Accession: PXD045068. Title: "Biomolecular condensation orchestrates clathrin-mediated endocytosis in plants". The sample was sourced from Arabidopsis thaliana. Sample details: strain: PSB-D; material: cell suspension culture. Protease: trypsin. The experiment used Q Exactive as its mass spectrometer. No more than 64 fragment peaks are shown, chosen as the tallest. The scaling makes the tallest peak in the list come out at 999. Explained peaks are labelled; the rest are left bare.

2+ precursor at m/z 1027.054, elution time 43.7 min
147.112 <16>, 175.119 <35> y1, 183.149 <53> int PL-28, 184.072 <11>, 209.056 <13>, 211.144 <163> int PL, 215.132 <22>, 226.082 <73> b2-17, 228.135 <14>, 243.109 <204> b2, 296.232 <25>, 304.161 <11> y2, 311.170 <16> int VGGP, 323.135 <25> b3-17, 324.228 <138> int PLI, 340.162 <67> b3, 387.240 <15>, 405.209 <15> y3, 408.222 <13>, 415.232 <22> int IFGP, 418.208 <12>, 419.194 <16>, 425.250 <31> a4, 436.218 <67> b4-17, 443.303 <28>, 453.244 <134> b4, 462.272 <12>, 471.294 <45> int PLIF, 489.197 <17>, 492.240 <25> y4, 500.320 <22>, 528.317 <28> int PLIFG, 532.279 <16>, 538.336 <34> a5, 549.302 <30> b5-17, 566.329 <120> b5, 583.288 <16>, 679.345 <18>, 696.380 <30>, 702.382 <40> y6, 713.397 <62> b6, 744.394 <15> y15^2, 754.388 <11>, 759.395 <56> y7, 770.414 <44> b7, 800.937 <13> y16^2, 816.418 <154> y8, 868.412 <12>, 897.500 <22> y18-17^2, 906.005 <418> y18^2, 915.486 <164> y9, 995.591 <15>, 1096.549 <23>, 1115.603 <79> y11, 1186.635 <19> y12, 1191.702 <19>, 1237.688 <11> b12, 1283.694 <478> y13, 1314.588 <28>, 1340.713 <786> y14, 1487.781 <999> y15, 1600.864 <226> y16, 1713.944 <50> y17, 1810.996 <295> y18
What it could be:
* NQPLIFGPASIVGGPLSTER (prob. 0.99)
Mods: none
Molecular formula: C92H149N25O28
Theoretical neutral mass: 2052.1004 Da
Share of listed intensity explained: 93%
Bonds covered: 16 of 19
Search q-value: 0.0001